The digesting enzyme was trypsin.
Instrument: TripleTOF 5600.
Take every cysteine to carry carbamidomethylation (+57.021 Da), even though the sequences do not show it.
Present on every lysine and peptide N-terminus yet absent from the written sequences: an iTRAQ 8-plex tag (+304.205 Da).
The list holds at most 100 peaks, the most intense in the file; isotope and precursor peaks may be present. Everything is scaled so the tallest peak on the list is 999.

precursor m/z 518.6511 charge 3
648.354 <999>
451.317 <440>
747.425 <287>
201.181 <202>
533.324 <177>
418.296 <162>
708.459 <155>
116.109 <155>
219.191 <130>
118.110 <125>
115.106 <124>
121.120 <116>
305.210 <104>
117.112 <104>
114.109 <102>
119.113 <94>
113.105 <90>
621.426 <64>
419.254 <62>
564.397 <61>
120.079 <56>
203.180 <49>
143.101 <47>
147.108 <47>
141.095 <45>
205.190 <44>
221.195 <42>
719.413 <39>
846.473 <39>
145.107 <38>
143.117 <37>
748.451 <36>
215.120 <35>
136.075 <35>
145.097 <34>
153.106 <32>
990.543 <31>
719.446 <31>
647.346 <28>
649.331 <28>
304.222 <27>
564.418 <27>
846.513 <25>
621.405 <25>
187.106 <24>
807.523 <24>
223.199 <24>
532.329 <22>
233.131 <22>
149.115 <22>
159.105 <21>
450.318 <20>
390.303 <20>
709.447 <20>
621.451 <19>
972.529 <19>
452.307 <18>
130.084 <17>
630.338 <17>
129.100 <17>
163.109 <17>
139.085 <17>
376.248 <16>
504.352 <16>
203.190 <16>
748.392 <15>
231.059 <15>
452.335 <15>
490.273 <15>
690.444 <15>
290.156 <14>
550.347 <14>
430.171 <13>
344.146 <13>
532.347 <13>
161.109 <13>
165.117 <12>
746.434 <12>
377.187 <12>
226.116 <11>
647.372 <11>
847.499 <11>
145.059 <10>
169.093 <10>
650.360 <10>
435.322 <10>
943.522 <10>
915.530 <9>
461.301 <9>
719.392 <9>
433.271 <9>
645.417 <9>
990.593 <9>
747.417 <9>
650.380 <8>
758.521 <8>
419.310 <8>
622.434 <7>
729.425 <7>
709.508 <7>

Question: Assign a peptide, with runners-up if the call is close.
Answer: IDDVVSGIK
Confidence: 0.99
Competing matches: none in contention

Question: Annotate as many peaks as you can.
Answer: 648.35 b3; 451.32 y1; 747.43 b4; 533.32 b2; 418.30 b1; 708.46 y4; 116.11 reporter; 118.11 reporter; 115.11 reporter; 121.12 reporter; 305.21 cleaved tag; 117.11 reporter; 114.11 reporter; 119.11 reporter; 113.11 reporter; 621.43 y3; 564.40 y2; 846.47 b5; 990.54 b7; 187.11 int(VS); 807.52 y5; 390.30 a1; 972.53 b7-H2O; 630.34 b3-H2O; 231.06 int(DD); 690.44 y4-H2O; 145.06 int(SG); 622.43 y3 isotope

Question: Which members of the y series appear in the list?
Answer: y1, y2, y3, y4 and y5.